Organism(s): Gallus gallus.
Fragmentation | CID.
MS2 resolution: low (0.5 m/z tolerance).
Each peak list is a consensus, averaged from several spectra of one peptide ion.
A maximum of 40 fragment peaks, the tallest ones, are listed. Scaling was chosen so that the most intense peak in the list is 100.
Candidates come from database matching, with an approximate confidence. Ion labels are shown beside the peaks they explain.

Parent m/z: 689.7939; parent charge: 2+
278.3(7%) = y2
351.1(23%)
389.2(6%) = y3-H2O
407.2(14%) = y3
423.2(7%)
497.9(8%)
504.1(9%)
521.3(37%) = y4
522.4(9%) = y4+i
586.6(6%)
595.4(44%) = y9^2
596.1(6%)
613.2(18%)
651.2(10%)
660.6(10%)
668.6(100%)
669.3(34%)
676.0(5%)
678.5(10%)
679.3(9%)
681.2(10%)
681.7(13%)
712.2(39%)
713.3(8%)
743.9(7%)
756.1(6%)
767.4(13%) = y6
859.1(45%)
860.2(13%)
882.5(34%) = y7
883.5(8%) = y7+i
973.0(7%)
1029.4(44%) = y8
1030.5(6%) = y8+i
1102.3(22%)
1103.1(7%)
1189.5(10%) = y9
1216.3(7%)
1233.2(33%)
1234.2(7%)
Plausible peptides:
* [+42.0106]-FC[+57.0215]FDVFNEMK (confidence 99%)
Modified residues: acetylation on the N-terminus and carbamidomethylation on C2 | Chemical formula: C63H87N13O18S2 | Share of listed intensity explained: 33% | Cleavages seen: 7 of 9